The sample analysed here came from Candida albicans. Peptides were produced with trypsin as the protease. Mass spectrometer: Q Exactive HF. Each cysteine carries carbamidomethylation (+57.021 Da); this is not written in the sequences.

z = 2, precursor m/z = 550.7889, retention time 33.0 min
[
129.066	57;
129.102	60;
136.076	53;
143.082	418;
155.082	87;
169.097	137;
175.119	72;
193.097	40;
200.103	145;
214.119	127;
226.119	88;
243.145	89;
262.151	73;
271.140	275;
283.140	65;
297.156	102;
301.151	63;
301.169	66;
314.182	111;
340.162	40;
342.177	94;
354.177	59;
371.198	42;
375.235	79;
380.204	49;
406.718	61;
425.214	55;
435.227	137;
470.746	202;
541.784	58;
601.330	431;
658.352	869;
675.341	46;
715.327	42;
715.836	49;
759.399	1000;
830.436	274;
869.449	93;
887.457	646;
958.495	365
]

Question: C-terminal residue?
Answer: Residue: arginine (R).

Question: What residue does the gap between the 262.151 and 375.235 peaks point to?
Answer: A difference of 113.084 is observed; it matches leucine or isoleucine (L/I), residue mass 113.084.

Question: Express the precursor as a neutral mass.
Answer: Using (m/z − 1.00728) × 2, the mass is 1099.563 Da.

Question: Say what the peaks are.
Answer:
- y7, 759.399
- y6, 658.352
- y9, 887.457
- y5, 601.330
- b2, 143.082
- y10, 958.495
- b4, 271.140
- y8, 830.436
- y10-H2O 2+, 470.746
- int. AAG, 200.103
- y9-H2O 2+, 435.227
- b3, 214.119
- a5, 314.182
- b5, 342.177
- y9-H2O, 869.449
- a4, 243.145
- int. GP, 155.082
- y3, 375.235
- y2, 262.151
- y1, 175.119
- int. AGAT, 301.151
- y8-H2O 2+, 406.718
- prec-H2O 2+, 541.784
- int. AG, 129.066
- b6-H2O, 425.214
- y7 2+, 380.204
- y7-H2O 2+, 371.198

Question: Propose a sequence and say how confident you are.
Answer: AAAGATGPELSR
Probability: 0.99